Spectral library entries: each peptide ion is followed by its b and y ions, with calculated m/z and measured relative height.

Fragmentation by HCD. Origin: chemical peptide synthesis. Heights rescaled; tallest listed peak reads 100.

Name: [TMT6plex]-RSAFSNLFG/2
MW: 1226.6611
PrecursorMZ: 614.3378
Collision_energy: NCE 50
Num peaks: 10
223.108 61 y2
346.208 22 b4^2
386.271 49 b1
389.724 48 b5^2
446.746 63 b6^2
473.303 19 b2
544.340 24 b3
691.409 20 b4
778.441 28 b5
892.484 100 b6

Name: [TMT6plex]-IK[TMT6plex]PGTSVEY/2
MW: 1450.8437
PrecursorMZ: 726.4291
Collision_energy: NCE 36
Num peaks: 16
182.081 10 y1
311.124 2 y2
343.254 22 b1
427.797 6 b4^2
478.321 31 b5^2
521.837 100 b6^2
571.371 43 b7^2
635.892 62 b8^2
700.512 33 b2
752.346 18 y7
854.586 3 b4
955.634 7 b5
1042.666 16 b6
1109.604 16 y8
1141.734 5 b7
1270.777 2 b8

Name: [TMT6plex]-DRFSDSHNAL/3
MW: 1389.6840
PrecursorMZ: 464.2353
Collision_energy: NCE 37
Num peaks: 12
132.102 15 y1
203.139 7 y2
251.153 4 b2^2
324.687 3 b3^2
345.197 6 b1
425.716 90 b5^2
469.232 78 b6^2
523.754 100 y9^2
537.762 75 b7^2
594.783 11 b8^2
850.426 7 b5
937.458 8 b6

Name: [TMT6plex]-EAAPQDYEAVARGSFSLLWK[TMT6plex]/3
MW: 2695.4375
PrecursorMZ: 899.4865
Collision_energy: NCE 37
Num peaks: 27
359.213 52 b1
376.276 67 y1
430.250 67 b2
501.287 100 b3
562.355 43 y2
661.893 4 y9^2
675.439 19 y3
697.411 5 y10^2
726.398 10 b5
765.891 11 b12^2
782.464 28 y12^2
788.523 4 y4
841.425 57 b6
875.555 7 y5
928.517 58 y14^2
954.968 7 b16^2
986.031 4 y15^2
1004.489 5 b7
1011.510 11 b17^2
1068.052 13 b18^2
1098.586 39 y17^2
1133.531 11 b8
1134.105 10 y18^2
1161.092 4 b19^2
1166.677 13 y8
1169.623 18 y19^2
1204.568 7 b9

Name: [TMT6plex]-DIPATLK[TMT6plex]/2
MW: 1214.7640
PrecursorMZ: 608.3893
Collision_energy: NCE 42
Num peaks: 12
345.197 100 b1
376.276 22 y1
458.281 20 b2
489.360 7 y2
555.334 2 b3
590.407 7 y3
626.371 3 b4
661.445 3 y4
727.419 3 b5
758.497 20 y5
840.503 1 b6
871.581 3 y6

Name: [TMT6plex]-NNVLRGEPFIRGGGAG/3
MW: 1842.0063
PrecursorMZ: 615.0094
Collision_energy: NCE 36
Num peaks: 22
147.076 12 y2
204.098 3 y3
318.141 4 y5
344.213 10 b1
413.758 27 b5^2
416.227 17 y9^2
442.269 11 b6^2
458.256 53 b2
474.242 7 y6
506.790 74 b7^2
555.317 11 b8^2
557.324 57 b3
587.326 25 y7
628.851 50 b9^2
670.409 22 b4
685.393 20 b10^2
693.386 5 y14^2
734.394 14 y8
750.408 9 y15^2
831.447 100 y9
960.490 6 y10
1017.511 26 y11

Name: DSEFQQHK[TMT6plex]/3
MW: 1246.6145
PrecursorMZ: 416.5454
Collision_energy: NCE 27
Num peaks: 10
203.066 16 b2
257.171 12 y2^2
321.200 10 y3^2
376.276 27 y1
385.230 18 y4^2
458.764 100 y5^2
513.335 34 y2
523.285 69 y6^2
566.801 12 y7^2
641.393 8 y3

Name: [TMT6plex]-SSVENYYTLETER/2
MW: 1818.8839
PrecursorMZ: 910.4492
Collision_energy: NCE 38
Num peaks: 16
175.119 37 y1
304.162 3 y2
317.202 17 b1
404.234 22 b2
405.209 18 y3
503.303 13 b3
632.345 22 b4
746.388 45 b5
748.384 10 y6
909.452 20 b6
911.447 100 y7
1072.515 7 b7
1173.562 6 b8
1188.553 7 y9
1317.596 6 y10
1416.664 5 y11

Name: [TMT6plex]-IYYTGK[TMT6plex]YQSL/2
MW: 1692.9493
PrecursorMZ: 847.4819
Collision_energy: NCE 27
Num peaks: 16
343.254 100 b1
506.318 37 b2
510.256 2 y4
592.858 26 b6^2
669.381 27 b3
674.389 25 b7^2
676.358 3 y9^2
738.419 84 b8^2
770.429 19 b4
781.935 53 b9^2
827.450 4 b5
867.514 6 y5
924.535 21 y6
1025.583 23 y7
1188.646 21 y8
1351.710 40 y9